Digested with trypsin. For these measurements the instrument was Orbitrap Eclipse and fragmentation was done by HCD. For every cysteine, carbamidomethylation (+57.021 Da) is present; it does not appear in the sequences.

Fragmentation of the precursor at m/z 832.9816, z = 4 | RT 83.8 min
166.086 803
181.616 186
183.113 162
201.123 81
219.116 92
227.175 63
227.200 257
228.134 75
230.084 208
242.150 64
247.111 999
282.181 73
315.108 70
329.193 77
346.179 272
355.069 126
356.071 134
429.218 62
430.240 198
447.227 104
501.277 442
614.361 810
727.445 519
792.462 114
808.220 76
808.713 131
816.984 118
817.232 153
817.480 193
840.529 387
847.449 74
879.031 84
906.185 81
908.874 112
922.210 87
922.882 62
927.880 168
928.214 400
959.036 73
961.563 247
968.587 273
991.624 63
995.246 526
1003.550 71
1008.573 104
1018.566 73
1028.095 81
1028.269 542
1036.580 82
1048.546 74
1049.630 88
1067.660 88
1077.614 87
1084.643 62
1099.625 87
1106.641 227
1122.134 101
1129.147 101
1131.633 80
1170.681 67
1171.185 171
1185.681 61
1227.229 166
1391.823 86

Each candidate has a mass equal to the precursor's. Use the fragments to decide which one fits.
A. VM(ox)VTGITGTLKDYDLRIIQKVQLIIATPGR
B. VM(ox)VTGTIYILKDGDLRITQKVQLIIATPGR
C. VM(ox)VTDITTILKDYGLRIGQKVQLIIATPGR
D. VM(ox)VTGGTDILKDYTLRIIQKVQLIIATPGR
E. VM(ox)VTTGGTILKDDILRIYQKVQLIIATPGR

Candidate E, VM(ox)VTTGGTILKDDILRIYQKVQLIIATPGR. Matched b and y ions: 19 for A, 17 for B, 17 for C, 16 for D and 22 for E.

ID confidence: 99%
Identified fragments:
183.113  b(2)-CH4SO
201.123  VT internal
219.116  a(2)
227.175  IL internal
228.134  VQ internal
242.150  QL internal
247.111  b(2)
282.181  b(3)-CH4SO
329.193  y(3)
346.179  b(3)
429.218  b(4)-H2O
430.240  y(4)
447.227  b(4)
501.277  y(5)
614.361  y(6)
727.445  y(7)
816.984  precursor-CH4SO++++
817.232  precursor-CH4SO++++ isotope
817.480  precursor-CH4SO++++ 2nd isotope
840.529  y(8)
908.874  y(24)+++
927.880  y(25)+++
928.214  y(25)+++ isotope
961.563  y(26)+++
968.587  y(9)
991.624  y(17)++
995.246  y(27)+++
1003.550  b(18)++
1028.269  y(28)+++
1067.660  y(10)
1099.625  b(11)-H2O
1106.641  y(19)++
1131.633  b(20)++
1170.681  y(20)++
1171.185  y(20)++ isotope
1227.229  y(21)++